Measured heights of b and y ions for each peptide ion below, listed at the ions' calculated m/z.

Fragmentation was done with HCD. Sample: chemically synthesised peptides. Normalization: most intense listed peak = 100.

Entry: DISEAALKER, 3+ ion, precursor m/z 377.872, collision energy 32
175.119 = 32 <y1>;
229.118 = 4 <b2>;
273.174 = 12 <y4++>;
304.162 = 17 <y2>;
308.692 = 13 <y5++>;
344.211 = 36 <y6++>;
408.732 = 4 <y7++>;
432.257 = 46 <y3>;
452.248 = 29 <y8++>;
545.341 = 45 <y4>;
616.378 = 57 <y5>;
687.415 = 100 <y6>;
816.457 = 4 <y7>

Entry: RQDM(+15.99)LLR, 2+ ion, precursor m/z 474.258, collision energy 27
175.119 = 100 <y1>;
285.167 = 7 <b2>;
330.660 = 6 <b5++>;
400.194 = 89 <b3>;
401.287 = 7 <y3>;
547.229 = 15 <b4>;
548.323 = 45 <y4>;
660.313 = 32 <b5>;
663.349 = 8 <y5>;
773.397 = 63 <b6>;
791.408 = 27 <y6>

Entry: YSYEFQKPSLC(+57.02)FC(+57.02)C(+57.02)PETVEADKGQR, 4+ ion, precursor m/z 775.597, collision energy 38
175.119 = 49 <y1>;
251.103 = 56 <b2>;
360.199 = 27 <y3>;
488.294 = 96 <y4>;
603.321 = 17 <y5>;
615.310 = 37 <y11++>;
674.358 = 45 <y6>;
803.401 = 71 <y7>;
902.469 = 51 <y8>;
950.428 = 30 <y23+++>;
1003.517 = 45 <y9>;
1077.474 = 15 <y18++>;
1132.559 = 19 <y10>;
1229.612 = 100 <y11>;
1389.643 = 17 <y12>

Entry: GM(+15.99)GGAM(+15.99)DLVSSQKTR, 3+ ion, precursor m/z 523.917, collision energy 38
175.119 = 12 <y1>;
205.064 = 15 <b2>;
262.086 = 3 <b3>;
276.167 = 9 <y2>;
310.180 = 4 <y5++>;
353.696 = 12 <y6++>;
390.144 = 2 <b5>;
403.230 = 8 <y7++>;
404.262 = 12 <y3>;
459.772 = 5 <y8++>;
517.285 = 10 <y9++>;
532.320 = 9 <y4>;
590.803 = 6 <y10++>;
619.352 = 24 <y5>;
626.322 = 3 <y11++>;
652.207 = 4 <b7>;
654.832 = 2 <y12++>;
683.343 = 5 <y13++>;
706.384 = 100 <y6>;
765.291 = 1 <b8>;
805.453 = 51 <y7>;
918.537 = 12 <y8>;
1033.564 = 15 <y9>

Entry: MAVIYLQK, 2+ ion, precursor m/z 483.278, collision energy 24
147.113 = 4 <y1>;
203.085 = 68 <b2>;
275.171 = 7 <y2>;
302.153 = 29 <b3>;
382.239 = 9 <y6++>;
388.255 = 10 <y3>;
415.237 = 3 <b4>;
551.319 = 43 <y4>;
578.301 = 1 <b5>;
664.403 = 69 <y5>;
691.385 = 2 <b6>;
763.471 = 100 <y6>;
834.508 = 62 <y7>

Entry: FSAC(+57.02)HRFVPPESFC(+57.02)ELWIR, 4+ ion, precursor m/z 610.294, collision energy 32
175.119 = 50 <y1>;
235.108 = 14 <b2>;
288.203 = 28 <y2>;
438.723 = 23 <y6++>;
474.282 = 86 <y3>;
503.240 = 42 <b8++>;
551.766 = 41 <b9++>;
587.366 = 68 <y4>;
664.814 = 47 <b11++>;
708.330 = 53 <b12++>;
716.409 = 81 <y5>;
876.440 = 88 <y6>;
1005.472 = 100 <b8>

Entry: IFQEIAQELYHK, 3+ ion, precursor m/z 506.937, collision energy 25
147.113 = 7 <y1>;
261.160 = 36 <b2>;
280.663 = 1 <y4++>;
284.172 = 9 <y2>;
345.184 = 1 <y5++>;
389.218 = 6 <b3>;
409.214 = 2 <y6++>;
444.732 = 8 <y7++>;
447.235 = 11 <y3>;
501.274 = 9 <y8++>;
518.261 = 10 <b4>;
560.319 = 8 <y4>;
565.796 = 20 <y9++>;
629.825 = 92 <y10++>;
631.345 = 7 <b5>;
686.848 = 2 <b11++>;
689.362 = 14 <y5>;
702.382 = 2 <b6>;
703.359 = 100 <y11++>;
817.420 = 10 <y6>;
830.441 = 9 <b7>;
888.457 = 18 <y7>;
959.483 = 2 <b8>;
1001.541 = 10 <y8>;
1130.584 = 8 <y9>

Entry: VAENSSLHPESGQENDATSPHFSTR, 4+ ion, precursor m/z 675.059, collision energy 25
171.113 = 67 <b2>;
175.119 = 7 <y1>;
300.155 = 13 <b3>;
372.693 = 12 <y6++>;
416.209 = 9 <y7++>;
466.733 = 4 <y8++>;
501.230 = 3 <b5>;
502.251 = 15 <y9++>;
510.267 = 4 <y4>;
532.754 = 4 <b10++>;
559.765 = 5 <y10++>;
616.786 = 10 <y11++>;
647.326 = 9 <y5>;
666.296 = 36 <y18+++>;
681.308 = 10 <y12++>;
733.002 = 14 <y20+++>;
733.331 = 13 <b14++>;
744.379 = 18 <y6>;
762.012 = 23 <y21+++>;
800.027 = 47 <y22+++>;
831.411 = 10 <y7>;
838.405 = 11 <b8>;
843.041 = 100 <y23+++>;
866.720 = 67 <y24+++>;
930.411 = 12 <y17++>;
932.458 = 9 <y8>

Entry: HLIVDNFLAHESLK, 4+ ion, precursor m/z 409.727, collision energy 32
147.113 = 23 <y1>;
251.150 = 93 <b2>;
260.197 = 6 <y2>;
307.169 = 29 <y5++>;
342.687 = 34 <y6++>;
347.229 = 28 <y3>;
364.234 = 100 <b3>;
399.229 = 23 <y7++>;
463.303 = 27 <b4>;
472.764 = 8 <y8++>;
476.271 = 21 <y4>;
578.330 = 16 <b5>;
613.330 = 29 <y5>;
684.367 = 51 <y6>;
692.373 = 12 <b6>;
693.375 = 6 <y12++>;
797.452 = 14 <y7>;
944.520 = 2 <y8>

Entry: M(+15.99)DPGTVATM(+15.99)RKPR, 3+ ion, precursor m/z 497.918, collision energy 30
175.119 = 3 <y1>;
263.070 = 19 <b2>;
272.172 = 2 <y2>;
438.248 = 3 <y7++>;
487.782 = 4 <y8++>;
538.306 = 4 <y9++>;
566.816 = 16 <y10++>;
615.343 = 100 <y11++>;
672.856 = 6 <y12++>

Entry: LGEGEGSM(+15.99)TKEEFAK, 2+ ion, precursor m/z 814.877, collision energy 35
147.113 = 98 <y1>;
171.113 = 84 <b2>;
218.150 = 100 <y2>;
300.155 = 35 <b3>;
357.177 = 20 <b4>;
365.218 = 67 <y3>;
486.219 = 11 <b5>;
494.261 = 50 <y4>;
500.244 = 5 <y8++>;
543.241 = 2 <b6>;
543.760 = 6 <y9++>;
572.271 = 31 <y10++>;
623.304 = 56 <y5>;
630.273 = 5 <b7>;
632.772 = 2 <b12++>;
636.792 = 9 <y11++>;
665.303 = 38 <y12++>;
729.824 = 11 <y13++>;
751.398 = 42 <y6>;
758.335 = 31 <y14++>;
777.308 = 1 <b8>;
852.446 = 50 <y7>;
999.482 = 15 <y8>;
1006.451 = 3 <b10>;
1086.514 = 11 <y9>;
1135.494 = 4 <b11>;
1143.535 = 42 <y10>;
1264.536 = 8 <b12>;
1272.578 = 7 <y11>;
1329.599 = 16 <y12>;
1411.605 = 3 <b13>;
1458.642 = 2 <y13>;
1482.642 = 1 <b14>;
1515.663 = 3 <y14>

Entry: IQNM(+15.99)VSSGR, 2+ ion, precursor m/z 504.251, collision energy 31
175.119 = 8 <y1>;
232.140 = 4 <y2>;
242.150 = 36 <b2>;
319.172 = 14 <y3>;
326.658 = 4 <y6++>;
356.193 = 7 <b3>;
383.679 = 7 <y7++>;
406.204 = 48 <y4>;
447.709 = 14 <y8++>;
503.228 = 4 <b4>;
505.273 = 25 <y5>;
652.308 = 16 <y6>;
766.351 = 100 <y7>;
894.410 = 10 <y8>

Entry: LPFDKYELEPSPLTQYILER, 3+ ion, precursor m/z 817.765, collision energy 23
175.119 = 9 <y1>;
211.144 = 5 <b2>;
304.162 = 4 <y2>;
417.246 = 4 <y3>;
461.753 = 3 <y7++>;
530.330 = 4 <y4>;
566.822 = 72 <y9++>;
568.287 = 26 <b9++>;
601.334 = 3 <b5>;
616.814 = 10 <b10++>;
658.864 = 100 <y11++>;
660.330 = 31 <b11++>;
693.393 = 11 <y5>;
723.385 = 10 <y12++>;
765.398 = 14 <b13++>;
815.922 = 10 <b14++>;
821.452 = 12 <y6>;
893.440 = 3 <b7>;
922.499 = 19 <y7>;
961.483 = 5 <b16++>;
1006.524 = 10 <b8>;
1035.583 = 5 <y8>;
1132.636 = 30 <y9>;
1135.567 = 53 <b9>;
1219.668 = 4 <y10>;
1316.721 = 16 <y11>;
1319.652 = 16 <b11>